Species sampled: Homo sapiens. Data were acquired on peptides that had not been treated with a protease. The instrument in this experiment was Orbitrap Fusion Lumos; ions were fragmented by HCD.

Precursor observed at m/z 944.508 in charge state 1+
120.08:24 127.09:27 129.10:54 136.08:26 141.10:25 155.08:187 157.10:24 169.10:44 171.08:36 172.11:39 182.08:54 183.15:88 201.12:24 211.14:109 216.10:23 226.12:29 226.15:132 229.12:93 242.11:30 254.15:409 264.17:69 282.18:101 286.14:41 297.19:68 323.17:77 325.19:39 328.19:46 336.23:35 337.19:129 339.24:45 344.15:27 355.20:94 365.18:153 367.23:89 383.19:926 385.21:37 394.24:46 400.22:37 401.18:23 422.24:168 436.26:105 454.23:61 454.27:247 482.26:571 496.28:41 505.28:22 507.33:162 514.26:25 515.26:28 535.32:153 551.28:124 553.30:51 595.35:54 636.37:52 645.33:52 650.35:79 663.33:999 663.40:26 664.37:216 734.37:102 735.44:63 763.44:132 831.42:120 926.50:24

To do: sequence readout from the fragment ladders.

Precursor m/z 944.508, charge 1+, neutral mass 943.501 Da.

y ladder, read from the C-terminal end, beginning with water plus a proton (19.018):
y1 182.08: +163.06 = Y
y(n) 663.33: +481.25 = an unassigned stretch
y(n) 734.37: +71.04 = A
y(n) 831.42: +97.05 = P
The last y ion falls 113.09 short of MH+, which corresponds to L/I

We read the b series from the N-terminus, starting from a proton (1.007):
b2 211.14: +210.13 = a mass that would fit L/I + P
b3 282.18: +71.04 = A
b5 436.26: +154.08 = a mass that would fit G + P
b6 535.32: +99.06 = V
b7 664.37: +129.05 = E
b8 763.44: +99.07 = V
From the last b ion up to MH+ less water: 163.06 = Y

From these steps alone: LPA{154.08}VEVY. Each L may be isoleucine.

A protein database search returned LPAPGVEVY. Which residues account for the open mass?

- PG: calculated 154.074, observed 154.08
Total: 943.501 Da calculated, 943.501 Da from the precursor.

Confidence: very high
Ions assigned: 136.08: immonium Y, 182.08: y1+, 183.15: a2+, 211.14: b2+, 226.12: internal-APG, 254.15: internal-PGV, 282.18: b3+, 286.14: internal-GVE, 323.17: internal-PAPG, 325.19: internal-APGV, 328.19: internal-VEV, 383.19: internal-PGVE, 385.21: internal-GVEV, 422.24: internal-PAPGV, 436.26: b5+, 482.26: internal-PGVEV, 507.33: a6+, 535.32: b6+, 551.28: internal-PAPGVE, 636.37: a7+, 645.33: y6-H2O+, 663.33: y6+, 664.37: b7+, 734.37: y7+, 735.44: a8+, 763.44: b8+, 831.42: y8+, 926.50: prec-H2O+